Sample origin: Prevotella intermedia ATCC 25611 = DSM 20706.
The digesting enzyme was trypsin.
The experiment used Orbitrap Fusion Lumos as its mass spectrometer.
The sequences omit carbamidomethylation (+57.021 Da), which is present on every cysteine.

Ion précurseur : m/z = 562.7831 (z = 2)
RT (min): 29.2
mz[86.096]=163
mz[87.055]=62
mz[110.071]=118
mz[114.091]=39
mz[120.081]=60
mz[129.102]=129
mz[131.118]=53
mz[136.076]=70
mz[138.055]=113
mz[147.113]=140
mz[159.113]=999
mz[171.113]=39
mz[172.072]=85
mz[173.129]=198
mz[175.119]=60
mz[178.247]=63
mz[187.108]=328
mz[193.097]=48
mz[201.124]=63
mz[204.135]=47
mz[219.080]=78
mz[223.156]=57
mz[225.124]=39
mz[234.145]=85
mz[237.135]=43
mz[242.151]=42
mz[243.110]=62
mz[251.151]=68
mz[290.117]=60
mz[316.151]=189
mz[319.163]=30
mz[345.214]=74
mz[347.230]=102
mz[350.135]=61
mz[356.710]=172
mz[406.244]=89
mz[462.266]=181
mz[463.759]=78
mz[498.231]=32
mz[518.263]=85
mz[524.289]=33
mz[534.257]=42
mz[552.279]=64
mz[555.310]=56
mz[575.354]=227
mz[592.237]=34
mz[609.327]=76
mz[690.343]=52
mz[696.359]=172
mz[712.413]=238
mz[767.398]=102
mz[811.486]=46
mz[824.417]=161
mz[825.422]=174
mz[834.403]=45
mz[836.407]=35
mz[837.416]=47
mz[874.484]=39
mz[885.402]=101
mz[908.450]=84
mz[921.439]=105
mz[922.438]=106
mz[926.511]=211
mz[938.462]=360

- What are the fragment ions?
  147.113  y1 +K
234.145  y2 +S
347.230  y3 +L
609.327  y5 +FD
696.359  y6 +S
767.398  y7 +A
824.417  y8 +G
938.462  y9 +N
187.108  b2 +SV
129.102  y1-H2O
921.439  y9-NH3
498.231  b6-H2O
159.113  a2
172.072  NG internal
173.129  LS-CO internal
201.124  LS internal
243.110  NGA internal
316.151  DLS internal
350.135  SFD internal
86.096  Imm-L/I
87.055  Imm-N
120.081  Imm-F
922.438  y9-NH3 iso1

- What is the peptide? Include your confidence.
  SVNGASFDLSK
Assignment confidence: 0.99

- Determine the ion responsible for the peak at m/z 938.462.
  It is y9 at m/z 938.462: the last 9 residues (NGASFDLSK), charge 1+.

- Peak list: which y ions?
  y1, y2, y3, y5, y6, y7, y8 and y9.